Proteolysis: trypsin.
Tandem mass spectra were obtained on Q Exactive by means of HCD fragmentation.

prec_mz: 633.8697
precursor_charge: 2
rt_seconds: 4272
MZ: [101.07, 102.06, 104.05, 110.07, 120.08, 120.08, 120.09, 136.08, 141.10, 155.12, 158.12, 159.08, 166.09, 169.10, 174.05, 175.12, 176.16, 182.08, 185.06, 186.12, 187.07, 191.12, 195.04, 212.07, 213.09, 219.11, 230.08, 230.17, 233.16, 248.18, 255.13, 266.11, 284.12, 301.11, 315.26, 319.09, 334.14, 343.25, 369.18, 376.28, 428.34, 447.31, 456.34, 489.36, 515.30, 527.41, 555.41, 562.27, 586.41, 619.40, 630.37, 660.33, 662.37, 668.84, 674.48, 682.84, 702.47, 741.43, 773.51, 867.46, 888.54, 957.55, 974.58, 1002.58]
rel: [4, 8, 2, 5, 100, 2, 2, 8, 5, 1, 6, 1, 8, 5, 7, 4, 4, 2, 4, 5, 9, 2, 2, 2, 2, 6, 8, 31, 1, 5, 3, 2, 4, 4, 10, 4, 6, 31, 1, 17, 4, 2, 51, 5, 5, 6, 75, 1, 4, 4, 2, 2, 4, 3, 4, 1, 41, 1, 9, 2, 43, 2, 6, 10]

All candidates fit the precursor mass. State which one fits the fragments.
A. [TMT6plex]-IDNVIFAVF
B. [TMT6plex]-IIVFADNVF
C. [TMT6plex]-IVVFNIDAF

Choose B, [TMT6plex]-IIVFADNVF.

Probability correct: 99%
Assigned peaks:
120.08,immonium F
159.08,int. AD-CO
166.09,y1+
187.07,int. AD
191.12,int. FA-CO
219.11,int. FA
230.08,int. DN
230.17,whole tag
301.11,int. ADN
315.26,a1+
334.14,int. FAD
343.25,b1+
428.34,a2+
456.34,b2+
527.41,a3+
555.41,b3+
674.48,a4+
702.47,b4+
773.51,b5+
888.54,b6+
974.58,a7+
1002.58,b7+